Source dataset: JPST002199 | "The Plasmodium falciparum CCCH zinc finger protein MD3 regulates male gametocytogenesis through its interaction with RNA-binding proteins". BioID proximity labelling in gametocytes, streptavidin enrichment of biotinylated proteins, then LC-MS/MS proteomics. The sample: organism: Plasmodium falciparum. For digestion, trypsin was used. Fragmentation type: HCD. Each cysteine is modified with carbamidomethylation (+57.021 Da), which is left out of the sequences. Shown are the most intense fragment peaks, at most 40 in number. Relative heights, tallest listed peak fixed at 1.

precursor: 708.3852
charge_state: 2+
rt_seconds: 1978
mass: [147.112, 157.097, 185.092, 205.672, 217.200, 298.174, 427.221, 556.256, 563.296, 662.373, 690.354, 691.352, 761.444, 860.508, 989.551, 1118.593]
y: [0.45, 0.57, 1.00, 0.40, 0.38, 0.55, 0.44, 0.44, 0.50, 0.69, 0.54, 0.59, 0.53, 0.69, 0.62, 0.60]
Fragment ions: y1 +K (147.112); y5 (563.296); y6 +V (662.373); y7 +V (761.444); y8 +V (860.508); y9 +E (989.551); y10 +E (1118.593); b2 +SP (185.092); b3 +L (298.174); b4 +E (427.221); b5 +E (556.256); a2 (157.097)
Interpretation: SPLEEVVVTDTVK (prob. 0.50); else SPIEEVVVTDTVK (prob. 0.50)
The sequence fits with Ile and with Leu.